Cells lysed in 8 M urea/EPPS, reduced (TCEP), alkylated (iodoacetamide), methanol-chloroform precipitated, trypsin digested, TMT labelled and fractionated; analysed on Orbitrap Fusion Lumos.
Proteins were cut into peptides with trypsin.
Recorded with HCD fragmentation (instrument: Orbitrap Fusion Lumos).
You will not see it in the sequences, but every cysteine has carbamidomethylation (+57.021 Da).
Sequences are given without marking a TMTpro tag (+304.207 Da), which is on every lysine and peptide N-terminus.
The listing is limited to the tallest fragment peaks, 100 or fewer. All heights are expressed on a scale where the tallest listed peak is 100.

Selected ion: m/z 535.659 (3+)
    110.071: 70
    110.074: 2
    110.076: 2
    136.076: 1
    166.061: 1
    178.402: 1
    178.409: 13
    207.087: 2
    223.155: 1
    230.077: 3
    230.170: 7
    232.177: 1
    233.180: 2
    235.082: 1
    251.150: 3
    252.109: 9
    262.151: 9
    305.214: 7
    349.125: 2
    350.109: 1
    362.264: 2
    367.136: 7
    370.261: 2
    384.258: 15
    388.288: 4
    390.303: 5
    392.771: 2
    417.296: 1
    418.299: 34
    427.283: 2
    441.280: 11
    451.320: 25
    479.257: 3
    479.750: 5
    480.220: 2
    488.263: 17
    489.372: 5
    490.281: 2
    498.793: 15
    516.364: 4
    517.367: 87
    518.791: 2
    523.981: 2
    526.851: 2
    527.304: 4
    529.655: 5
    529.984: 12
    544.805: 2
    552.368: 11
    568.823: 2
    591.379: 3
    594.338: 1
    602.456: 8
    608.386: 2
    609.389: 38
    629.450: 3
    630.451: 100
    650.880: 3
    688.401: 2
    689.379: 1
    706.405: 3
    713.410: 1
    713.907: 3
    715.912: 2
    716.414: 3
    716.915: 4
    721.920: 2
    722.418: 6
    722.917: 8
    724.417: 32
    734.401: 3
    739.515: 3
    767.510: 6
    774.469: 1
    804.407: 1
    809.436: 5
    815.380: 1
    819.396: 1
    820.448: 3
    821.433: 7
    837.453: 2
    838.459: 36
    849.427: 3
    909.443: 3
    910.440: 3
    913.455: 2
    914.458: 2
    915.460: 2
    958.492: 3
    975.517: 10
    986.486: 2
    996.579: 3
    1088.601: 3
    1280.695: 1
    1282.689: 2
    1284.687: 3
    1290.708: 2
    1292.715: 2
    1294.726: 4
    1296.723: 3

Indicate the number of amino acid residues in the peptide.
It contains 9 residues.

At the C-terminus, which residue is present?
Lysine, i.e. K.

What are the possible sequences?
LVIHNDGTK
Reliability: 99%

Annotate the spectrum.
{"immonium H": 110.071, "int IH-CO": 223.155, "int ND": 230.077, "int IH": 251.150, "int HN": 252.109, "cleaved tag": 305.214, "int HND": 367.136, "b4++": 384.258, "a1": 390.303, "b1": 418.299, "b5++": 441.280, "y1": 451.320, "y6-H2O++": 479.257, "y6-NH3++": 479.750, "int IHND": 480.220, "y6++": 488.263, "a2": 489.372, "b6-NH3++": 490.281, "b6++": 498.793, "b2": 517.367, "b7-NH3++": 518.791, "b7++": 527.304, "prec-H2O+++": 529.655, "prec-NH3+++": 529.984, "y7++": 544.805, "y2": 552.368, "b8-H2O++": 568.823, "y3-H2O": 591.379, "y8++": 594.338, "a3": 602.456, "y3": 609.389, "b3": 630.451, "y4-H2O": 706.405, "y4": 724.417, "a4": 739.515, "b4": 767.510, "y5-H2O": 820.448, "y5-NH3": 821.433, "y5": 838.459, "y6-NH3": 958.492, "y6": 975.517, "b6": 996.579, "y7": 1088.601}

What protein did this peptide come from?
Volume-regulated anion channel subunit LRRC8D (LRRC8D, Q7L1W4), residues 616 to 624.

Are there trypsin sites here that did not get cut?
Missed sites: 0.

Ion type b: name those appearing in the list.
b1, b2, b3, b4, b5, b6 and b7.